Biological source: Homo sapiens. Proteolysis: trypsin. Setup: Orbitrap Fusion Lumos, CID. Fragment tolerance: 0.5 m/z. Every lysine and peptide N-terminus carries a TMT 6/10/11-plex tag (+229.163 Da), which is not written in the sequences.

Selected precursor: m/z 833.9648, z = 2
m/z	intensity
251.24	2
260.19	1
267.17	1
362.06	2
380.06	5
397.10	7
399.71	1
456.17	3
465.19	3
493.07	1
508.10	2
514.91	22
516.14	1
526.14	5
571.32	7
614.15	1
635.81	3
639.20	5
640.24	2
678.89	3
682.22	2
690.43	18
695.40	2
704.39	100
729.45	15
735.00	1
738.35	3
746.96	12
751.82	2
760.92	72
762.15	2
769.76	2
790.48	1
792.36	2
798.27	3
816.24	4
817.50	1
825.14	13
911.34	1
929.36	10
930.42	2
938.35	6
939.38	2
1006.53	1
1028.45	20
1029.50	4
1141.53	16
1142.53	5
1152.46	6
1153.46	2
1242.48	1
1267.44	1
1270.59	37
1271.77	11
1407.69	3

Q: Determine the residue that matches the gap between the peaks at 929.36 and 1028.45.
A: Measured gap 99.09 versus residue mass 99.07: a match to valine (V).

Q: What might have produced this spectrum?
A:
- GLDVDSLVIEHIQ, 0.99

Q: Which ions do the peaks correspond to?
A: 704.39 -> b11++, 760.92 -> b12++, 1270.59 -> b10+, 1028.45 -> b8+, 1141.53 -> b9+, 729.45 -> b5+, 825.14 -> prec-H2O++, 1271.77 -> b10+ 13C, 929.36 -> b7+, 397.10 -> y3+, 1152.46 -> y10+, 938.35 -> y8+, 1142.53 -> b9+ 13C, 639.20 -> y5+, 380.06 -> y3-NH3+, 526.14 -> y4+, 816.24 -> b6+, 1029.50 -> b8+ 13C, 1407.69 -> b11+, 738.35 -> y6+, 798.27 -> b6-H2O+, 1153.46 -> y10+ 13C, 930.42 -> b7+ 13C, 939.38 -> y8+ 13C, 640.24 -> y5+ 13C, 911.34 -> b7-H2O+

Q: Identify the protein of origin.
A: Large ribosomal subunit protein uL22 (RPL17, P18621), residues 106 to 118.

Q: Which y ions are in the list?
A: y3, y4, y5, y6, y8 and y10.